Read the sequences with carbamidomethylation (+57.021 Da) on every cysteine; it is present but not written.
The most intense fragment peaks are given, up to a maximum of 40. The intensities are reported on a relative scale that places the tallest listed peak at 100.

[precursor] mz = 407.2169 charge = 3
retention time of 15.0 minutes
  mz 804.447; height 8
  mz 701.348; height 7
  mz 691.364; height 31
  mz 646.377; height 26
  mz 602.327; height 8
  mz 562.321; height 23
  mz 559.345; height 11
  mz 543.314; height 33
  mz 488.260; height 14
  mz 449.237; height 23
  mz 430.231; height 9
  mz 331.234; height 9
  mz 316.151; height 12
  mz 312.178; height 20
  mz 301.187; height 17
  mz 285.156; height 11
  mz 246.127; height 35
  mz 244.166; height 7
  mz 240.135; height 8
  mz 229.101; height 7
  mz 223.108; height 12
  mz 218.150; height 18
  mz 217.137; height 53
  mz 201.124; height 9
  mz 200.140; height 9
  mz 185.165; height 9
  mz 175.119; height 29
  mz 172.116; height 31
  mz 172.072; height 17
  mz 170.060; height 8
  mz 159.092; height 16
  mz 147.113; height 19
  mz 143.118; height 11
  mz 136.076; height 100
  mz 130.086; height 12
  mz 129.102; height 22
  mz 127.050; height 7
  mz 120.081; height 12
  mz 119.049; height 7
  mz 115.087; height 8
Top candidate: MIGNIELHHR
Confidence in the match: 0.99
PTMs: none; Molecular formula: C52H86N18O14S; Precursor mass error: -0.2 ppm; Bond coverage: 7 of 9; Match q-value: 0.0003; Precursor neutral mass: 1218.629 Da; Residues the ladder does not order: M1-I2, G3-N4
Peak assignments: 175.119 (y1), 312.178 (y2), 449.237 (y3), 562.321 (y4), 691.364 (y5), 804.447 (y6), 488.260 (y8^2+), 217.137 (a2), 285.156 (int IGN)

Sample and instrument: The sample: organism: mouse gut microbiome with Escherichia coli spike-in; material: feces peptides spiked with E. coli peptides; treatment: 13C-labeled E. coli peptide spike-in; dose: 2 atom% 13C. The proteins underwent trypsin digestion. How were the spectra acquired? On Orbitrap Fusion, using HCD.